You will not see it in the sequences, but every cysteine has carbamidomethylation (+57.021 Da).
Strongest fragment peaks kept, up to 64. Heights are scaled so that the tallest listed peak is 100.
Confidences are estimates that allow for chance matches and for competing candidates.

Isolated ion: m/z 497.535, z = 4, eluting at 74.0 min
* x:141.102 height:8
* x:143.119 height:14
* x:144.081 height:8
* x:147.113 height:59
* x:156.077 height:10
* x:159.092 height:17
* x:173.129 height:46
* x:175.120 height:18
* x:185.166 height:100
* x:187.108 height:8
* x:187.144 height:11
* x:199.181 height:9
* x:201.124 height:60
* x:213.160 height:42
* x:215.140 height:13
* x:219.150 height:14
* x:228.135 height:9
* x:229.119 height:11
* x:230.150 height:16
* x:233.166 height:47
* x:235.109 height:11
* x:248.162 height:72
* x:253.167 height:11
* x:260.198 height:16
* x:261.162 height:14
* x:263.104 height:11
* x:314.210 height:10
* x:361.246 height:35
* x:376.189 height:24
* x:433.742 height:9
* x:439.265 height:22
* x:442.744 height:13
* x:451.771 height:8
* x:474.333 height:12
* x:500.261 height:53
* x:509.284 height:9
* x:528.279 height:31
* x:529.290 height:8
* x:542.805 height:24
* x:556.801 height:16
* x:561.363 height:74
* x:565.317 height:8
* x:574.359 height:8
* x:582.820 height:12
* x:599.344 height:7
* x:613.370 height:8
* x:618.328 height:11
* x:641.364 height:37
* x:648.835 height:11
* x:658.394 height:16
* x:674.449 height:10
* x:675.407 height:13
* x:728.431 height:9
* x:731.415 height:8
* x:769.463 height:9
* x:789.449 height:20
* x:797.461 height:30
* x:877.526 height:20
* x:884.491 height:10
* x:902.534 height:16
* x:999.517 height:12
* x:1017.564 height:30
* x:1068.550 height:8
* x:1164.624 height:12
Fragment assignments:
147.113,y1 +K
248.162,y2 +T
361.246,y3 +I
474.333,y4 +L
561.363,y5 +S
674.449,y6 +L
528.279,b4
641.364,b5 +L
769.463,b6 +K
884.491,b7 +D
442.744,b7++
999.517,b8 +D
500.261,b8++
556.801,b9++ +I
230.150,y2-H2O
253.167,b2-NH3
433.742,b7-H2O++
613.370,a5
314.210,int LSL
Peptide: LREELKDDINSLSLITK
Match probability: 99%
Competing matches: n/a
Mods: none | Chemical formula: C86H151N23O30 | Monoisotopic mass: 1986.0997 Da | Intensity explained: 37% | Bonds covered: 12 of 16 | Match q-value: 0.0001 | Measured neutral mass: 1986.111 Da

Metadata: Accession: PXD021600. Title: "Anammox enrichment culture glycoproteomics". Species listed for the study: Candidatus Kuenenia stuttgartensis and Candidatus Brocadia sapporoensis. Sample details: material: enrichment culture biomass. Cleaved with trypsin. Mass spectrometer Q Exactive, fragmentation HCD.